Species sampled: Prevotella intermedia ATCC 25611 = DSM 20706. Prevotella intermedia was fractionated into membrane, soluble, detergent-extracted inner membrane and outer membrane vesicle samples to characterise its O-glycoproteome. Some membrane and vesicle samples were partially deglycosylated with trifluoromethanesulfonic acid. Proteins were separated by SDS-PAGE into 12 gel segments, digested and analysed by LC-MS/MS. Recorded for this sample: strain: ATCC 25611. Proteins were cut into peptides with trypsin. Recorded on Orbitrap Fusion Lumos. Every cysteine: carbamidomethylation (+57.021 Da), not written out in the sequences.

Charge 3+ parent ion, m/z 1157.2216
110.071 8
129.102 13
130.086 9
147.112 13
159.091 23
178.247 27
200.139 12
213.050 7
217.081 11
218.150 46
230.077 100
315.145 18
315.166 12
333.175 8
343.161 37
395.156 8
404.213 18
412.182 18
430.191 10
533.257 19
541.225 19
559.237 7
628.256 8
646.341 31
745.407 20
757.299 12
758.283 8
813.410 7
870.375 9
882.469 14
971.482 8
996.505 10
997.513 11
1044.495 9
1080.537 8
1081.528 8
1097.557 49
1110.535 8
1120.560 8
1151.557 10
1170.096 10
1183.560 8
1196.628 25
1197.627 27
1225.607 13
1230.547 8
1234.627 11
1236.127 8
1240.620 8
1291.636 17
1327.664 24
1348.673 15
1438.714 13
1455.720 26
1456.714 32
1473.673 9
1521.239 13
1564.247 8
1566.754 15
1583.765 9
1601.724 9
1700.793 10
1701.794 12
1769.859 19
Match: DNLSESELN[Deamidated]QVKDQVWQQMVTNHVLEADAK
Conf.: 0.50
Next best: DNLSESELNQ[Deamidated]VKDQVWQQMVTNHVLEADAK, 0.50
Localization is not certain.
Peak labels for the first candidate: [(230.077, "b2"), (1097.557, "y10"), (218.150, "y2"), (343.161, "b3"), (1456.714, "y13 iso1"), (646.341, "y6"), (1197.627, "y11 iso1"), (1455.720, "y13"), (1196.628, "y11"), (1327.664, "y12"), (159.091, "immonium W"), (745.407, "y7"), (541.225, "b5-H2O"), (1769.859, "y15"), (533.257, "y5"), (412.182, "b4-H2O"), (404.213, "y4"), (315.145, "internal WQ"), (1291.636, "y22++"), (1566.754, "y14-NH3"), (882.469, "y8"), (147.112, "y1"), (1225.607, "y21-NH3++"), (129.102, "y1-H2O"), (200.139, "y2-H2O"), (315.166, "a3"), (1701.794, "b15 iso1"), (757.299, "b7-H2O"), (217.081, "internal SE"), (997.513, "y9 iso1"), (996.505, "y9"), (1151.557, "precursor-NH3+++"), (1700.793, "b15"), (430.191, "b4"), (1170.096, "y20++"), (1473.673, "b13"), (130.086, "y1-NH3"), (1601.724, "b14"), (870.375, "b8-H2O"), (1583.765, "y14"), (628.256, "b6-H2O"), (333.175, "y3"), (1080.537, "y10-NH3"), (758.283, "b7-NH3"), (1564.247, "y27++"), (110.071, "immonium H"), (1230.547, "b11"), (1120.560, "y19++"), (559.237, "b5"), (213.050, "b2-NH3")]